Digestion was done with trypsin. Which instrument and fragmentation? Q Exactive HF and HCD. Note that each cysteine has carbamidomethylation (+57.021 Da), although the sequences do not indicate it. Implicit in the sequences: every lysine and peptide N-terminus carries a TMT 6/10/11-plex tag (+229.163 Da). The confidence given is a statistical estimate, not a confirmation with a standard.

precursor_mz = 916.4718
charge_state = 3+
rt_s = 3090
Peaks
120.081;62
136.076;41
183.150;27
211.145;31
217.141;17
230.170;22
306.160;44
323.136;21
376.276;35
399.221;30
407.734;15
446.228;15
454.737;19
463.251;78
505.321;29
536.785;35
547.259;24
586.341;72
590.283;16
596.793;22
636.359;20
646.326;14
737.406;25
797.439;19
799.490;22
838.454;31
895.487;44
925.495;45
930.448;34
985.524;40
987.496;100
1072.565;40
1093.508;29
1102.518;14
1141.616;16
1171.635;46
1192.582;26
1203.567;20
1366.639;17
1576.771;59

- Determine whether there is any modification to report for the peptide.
  Negative.

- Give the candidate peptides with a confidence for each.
  IENPNQFVPLYTDPQEVLDMR
Probability: 0.99

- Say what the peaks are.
  987.50  y8
586.34  b3
120.08  immonium F
1576.77  y13
1171.64  b8
925.50  b6
306.16  y2
136.08  immonium Y
1072.57  b7
211.15  internal PL
183.15  internal PL-CO
230.17  whole tag
1203.57  y10
797.44  b5
1366.64  y11
590.28  internal PLYTD
1102.52  y9
Probable second peptide in the scan: WGDAGAEYVVESTGNFTTMEK, charge 3, m/z 917.45; its peaks: y1 376.28, y2 505.32, y3 636.36, y4 737.41, y5 838.45, y6 985.52